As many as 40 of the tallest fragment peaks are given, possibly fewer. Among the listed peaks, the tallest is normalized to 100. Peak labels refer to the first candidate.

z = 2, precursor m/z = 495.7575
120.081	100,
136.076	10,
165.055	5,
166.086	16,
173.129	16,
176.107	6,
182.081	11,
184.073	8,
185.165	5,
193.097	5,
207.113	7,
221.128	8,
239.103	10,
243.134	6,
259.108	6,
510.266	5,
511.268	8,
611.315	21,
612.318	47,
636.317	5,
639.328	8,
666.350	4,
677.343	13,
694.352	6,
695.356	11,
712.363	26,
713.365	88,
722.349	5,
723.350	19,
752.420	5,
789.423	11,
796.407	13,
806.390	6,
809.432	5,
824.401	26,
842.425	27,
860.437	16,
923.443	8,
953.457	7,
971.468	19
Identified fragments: 136.076 -> immonium Y, 182.081 -> y(1)+, 239.103 -> y(2)+, 639.328 -> b(6)+, 752.420 -> b(7)+, 809.432 -> b(8)+
ID: LMHSIGLGY
Match confidence: probable, 90%
Runners-up: none
PTMs: none
Molecular formula: C45H71N11O12S
Matched intensity: 8%
From protein: Neurofibromin (NF1, P21359)
Position in protein: 1161-1169
Species: Homo sapiens
Neutral mass: 989.500 Da

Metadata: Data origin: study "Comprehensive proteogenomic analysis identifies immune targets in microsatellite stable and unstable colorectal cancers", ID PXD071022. Organism: Homo sapiens. Conditions of this sample: material: primary tumor tissue (colon); clinical group: colorectal adenocarcinoma; extract: HLA class I peptides (W6/32 immunoprecipitation). No protease was used to prepare these peptides. Instrument for these spectra: Orbitrap Ascend.